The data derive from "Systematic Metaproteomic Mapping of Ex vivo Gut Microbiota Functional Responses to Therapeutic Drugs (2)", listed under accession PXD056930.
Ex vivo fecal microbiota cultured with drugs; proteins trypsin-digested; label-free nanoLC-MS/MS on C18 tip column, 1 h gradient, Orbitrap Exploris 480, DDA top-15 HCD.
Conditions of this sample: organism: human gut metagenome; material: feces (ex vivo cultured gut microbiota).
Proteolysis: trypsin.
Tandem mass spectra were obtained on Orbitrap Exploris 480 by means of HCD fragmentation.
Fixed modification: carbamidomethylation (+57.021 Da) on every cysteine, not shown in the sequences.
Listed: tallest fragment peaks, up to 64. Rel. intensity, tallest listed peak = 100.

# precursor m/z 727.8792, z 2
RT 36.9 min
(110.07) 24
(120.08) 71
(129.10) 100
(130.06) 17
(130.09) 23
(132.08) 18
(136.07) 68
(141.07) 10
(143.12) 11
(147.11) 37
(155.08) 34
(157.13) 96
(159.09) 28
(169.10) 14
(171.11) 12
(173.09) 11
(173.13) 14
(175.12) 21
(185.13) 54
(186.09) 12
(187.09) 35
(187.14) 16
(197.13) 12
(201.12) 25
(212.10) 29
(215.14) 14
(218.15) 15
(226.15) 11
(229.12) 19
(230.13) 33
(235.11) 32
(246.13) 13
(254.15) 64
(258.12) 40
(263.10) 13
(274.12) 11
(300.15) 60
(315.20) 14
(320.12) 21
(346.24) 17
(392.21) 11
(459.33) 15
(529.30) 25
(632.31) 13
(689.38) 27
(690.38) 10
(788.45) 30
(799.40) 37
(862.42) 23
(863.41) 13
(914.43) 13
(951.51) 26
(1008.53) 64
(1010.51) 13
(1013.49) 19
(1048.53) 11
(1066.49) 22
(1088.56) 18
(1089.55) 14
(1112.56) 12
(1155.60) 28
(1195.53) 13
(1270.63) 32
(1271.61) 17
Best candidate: ALDFGYVDDLKAK
Chance of being right: 0.99
Next best: n/a
Mods: none; Monoisotopic mass: 1453.7453 Da; Error: -1.0 ppm; Bond coverage: 10 of 12; Precursor neutral mass: 1453.744 Da
Identified fragments: imm F = 120.08, y1-H2O = 129.10, y1-NH3 = 130.09, imm Y = 136.07, y1 = 147.11, a2 = 157.13, b2 = 185.13, y2-NH3 = 201.12, y2 = 218.15, internal LD = 229.12, internal DF-CO = 235.11, internal DF = 263.10, b3 = 300.15, internal DFG = 320.12, y3 = 346.24, y4 = 459.33, y6 = 689.38, y7 = 788.45, y8 = 951.51, y9 = 1008.53, y10 = 1155.60, y11 = 1270.63